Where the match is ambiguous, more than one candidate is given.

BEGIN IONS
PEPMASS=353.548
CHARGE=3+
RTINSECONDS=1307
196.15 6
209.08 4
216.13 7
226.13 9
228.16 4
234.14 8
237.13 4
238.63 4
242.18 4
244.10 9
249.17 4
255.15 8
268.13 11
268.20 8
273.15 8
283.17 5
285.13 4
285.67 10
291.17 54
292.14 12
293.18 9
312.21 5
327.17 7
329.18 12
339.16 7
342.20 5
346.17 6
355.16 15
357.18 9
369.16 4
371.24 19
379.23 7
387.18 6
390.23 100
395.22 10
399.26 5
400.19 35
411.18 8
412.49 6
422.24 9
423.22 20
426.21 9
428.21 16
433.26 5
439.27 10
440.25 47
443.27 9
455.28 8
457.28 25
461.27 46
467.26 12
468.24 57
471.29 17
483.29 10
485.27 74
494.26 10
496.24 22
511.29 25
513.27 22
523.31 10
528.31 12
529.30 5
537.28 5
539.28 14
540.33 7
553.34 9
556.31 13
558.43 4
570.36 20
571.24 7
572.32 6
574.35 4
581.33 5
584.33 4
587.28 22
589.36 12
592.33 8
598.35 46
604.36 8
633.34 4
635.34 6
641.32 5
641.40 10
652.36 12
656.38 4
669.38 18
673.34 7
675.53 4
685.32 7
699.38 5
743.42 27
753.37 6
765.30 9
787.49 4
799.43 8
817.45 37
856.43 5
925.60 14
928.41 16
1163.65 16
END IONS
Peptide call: IKENLAVGSK
Conf.: good
Modified residues: none
Chemical formula: C46H83N13O15
Theoretical neutral mass: 1057.6132 Da
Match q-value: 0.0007
Protein: Desmocollin-3 (DSC3, Q14574)
Location: 480-489
Protein's organism: Homo sapiens
Observed mass: 1057.622 Da
Residues whose order the peaks leave open: I1-K2, E3-N4, G8-K10
Fragment ions:
y3: 291.17
y4: 390.23
y5: 461.27
y6: 574.35
y8: 817.45
b4: 485.27
b5: 598.35
b6: 669.38
y2-H2O: 216.13
y3-H2O: 273.15
y5-H2O: 443.27
y8-H2O: 799.43
b4-H2O: 467.26
b4-NH3: 468.24
b4-H2O++: 234.14
b5-NH3: 581.33
b6-NH3: 652.36
a5: 570.36
ENL-H2O internal: 339.16
ENL internal: 357.18
ENLA internal: 428.21

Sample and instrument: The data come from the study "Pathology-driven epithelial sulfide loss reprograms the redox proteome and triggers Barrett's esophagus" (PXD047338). The sample was sourced from Homo sapiens. Conditions of this sample: material: esophageal biopsy. Enzyme used for proteolysis: trypsin. Measurements were performed with timsTOF Pro 2 as the instrument.